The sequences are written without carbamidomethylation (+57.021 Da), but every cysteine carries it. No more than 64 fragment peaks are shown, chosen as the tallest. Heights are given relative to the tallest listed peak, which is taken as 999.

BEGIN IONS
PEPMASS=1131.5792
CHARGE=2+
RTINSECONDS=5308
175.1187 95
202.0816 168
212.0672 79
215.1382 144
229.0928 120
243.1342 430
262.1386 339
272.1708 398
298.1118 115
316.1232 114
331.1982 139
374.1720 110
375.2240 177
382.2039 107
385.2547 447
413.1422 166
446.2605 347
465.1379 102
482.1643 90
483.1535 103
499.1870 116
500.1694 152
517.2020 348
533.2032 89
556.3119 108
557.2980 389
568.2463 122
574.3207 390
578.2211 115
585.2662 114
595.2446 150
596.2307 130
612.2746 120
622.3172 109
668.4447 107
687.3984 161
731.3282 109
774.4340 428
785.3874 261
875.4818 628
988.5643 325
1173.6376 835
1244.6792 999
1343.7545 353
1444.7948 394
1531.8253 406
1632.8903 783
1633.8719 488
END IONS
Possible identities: {"SNNNSITSTVAGQITSIQALDK": "almost certain, 99%"}
Modified residues: none
Chemical formula: C93H160N28O37
Explained intensity: 70%
Cleavages seen: 17 of 21
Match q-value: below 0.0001
Species: Phaeocystis antarctica
Measured neutral mass: 2261.144 Da
Order not fixed by the main ion series: S1-N2, N4-S5, G12-Q13, D21-K22
Fragment ions: 202.0816 b2, 215.1382 IT internal, 229.0928 NN internal, 262.1386 y2, 298.1118 b3-H2O, 316.1232 b3, 375.2240 y3, 413.1422 b4-NH3, 446.2605 y4, 499.1870 b5-H2O, 500.1694 b5-NH3, 517.2020 b5, 556.3119 y5-H2O, 557.2980 y5-NH3, 574.3207 y5, 612.2746 b6-H2O, 687.3984 y6, 731.3282 b7, 774.4340 y7, 875.4818 y8, 988.5643 y9, 1173.6376 y11, 1244.6792 y12, 1343.7545 y13, 1444.7948 y14, 1531.8253 y15, 1632.8903 y16

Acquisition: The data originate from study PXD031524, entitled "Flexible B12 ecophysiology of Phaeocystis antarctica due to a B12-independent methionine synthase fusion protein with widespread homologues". This sample is of Phaeocystis antarctica origin. The peptides result from digestion with trypsin. The data come from Q Exactive.